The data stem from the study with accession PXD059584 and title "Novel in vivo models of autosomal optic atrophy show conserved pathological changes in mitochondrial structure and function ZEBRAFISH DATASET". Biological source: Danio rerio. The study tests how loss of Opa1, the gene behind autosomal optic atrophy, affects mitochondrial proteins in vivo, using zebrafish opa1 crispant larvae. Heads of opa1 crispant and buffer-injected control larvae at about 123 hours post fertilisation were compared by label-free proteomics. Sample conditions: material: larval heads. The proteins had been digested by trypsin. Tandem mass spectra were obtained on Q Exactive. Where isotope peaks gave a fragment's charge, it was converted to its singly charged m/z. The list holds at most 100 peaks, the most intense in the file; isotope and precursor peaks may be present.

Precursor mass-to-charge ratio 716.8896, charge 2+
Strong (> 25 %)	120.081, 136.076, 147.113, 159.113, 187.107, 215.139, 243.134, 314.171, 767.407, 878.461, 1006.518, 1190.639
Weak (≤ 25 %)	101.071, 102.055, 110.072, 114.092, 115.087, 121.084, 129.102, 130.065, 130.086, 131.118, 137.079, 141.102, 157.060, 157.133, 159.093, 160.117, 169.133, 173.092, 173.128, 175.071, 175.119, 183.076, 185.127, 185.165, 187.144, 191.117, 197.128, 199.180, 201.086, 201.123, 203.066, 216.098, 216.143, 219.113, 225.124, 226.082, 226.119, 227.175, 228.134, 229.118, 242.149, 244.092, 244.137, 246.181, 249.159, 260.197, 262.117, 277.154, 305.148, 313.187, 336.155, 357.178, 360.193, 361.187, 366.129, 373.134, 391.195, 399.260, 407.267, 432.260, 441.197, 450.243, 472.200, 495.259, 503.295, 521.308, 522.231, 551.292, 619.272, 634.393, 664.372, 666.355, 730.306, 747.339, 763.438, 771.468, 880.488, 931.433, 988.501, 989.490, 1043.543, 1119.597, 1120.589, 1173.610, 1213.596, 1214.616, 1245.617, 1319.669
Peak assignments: 147.11 y1, 260.20 y2, 407.27 y3, 521.31 y4, 634.39 y5, 763.44 y6, 878.46 y7, 1006.52 y8, 1119.60 y9, 1190.64 y10, 243.13 b2, 314.17 b3, 129.10 y1-H2O, 130.09 y1-NH3, 503.30 y4-H2O, 988.50 y8-H2O, 989.49 y8-NH3, 1173.61 y10-NH3, 225.12 b2-H2O, 215.14 a2, 157.13 AL-CO internal, 173.09 EA-CO internal, 183.08 EA-H2O internal, 185.13 AL internal, 201.09 EA internal, 216.10 QD-CO internal, 228.13 IN internal, 242.15 LQ internal, 244.09 QD internal, 262.12 NF internal, 313.19 ALQ internal, 357.18 LQD internal, 373.13 QDE internal, 472.20 DEIN internal, 101.07 Imm-Q, 102.06 Imm-E, 120.08 Imm-F, 121.08 Imm-F 13C, 216.14 a2 13C, 244.14 b2 13C
Best candidate: IEALQDEINFLK
How sure: 99%
Modified residues: none
Calculated monoisotopic mass: 1431.7609 Da
Precursor mass error: +2.6 ppm
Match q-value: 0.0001
From protein: Glial fibrillary acidic protein (gfap, Q58EE9)
Species: Danio rerio
Stretches of unproven order: I1-E2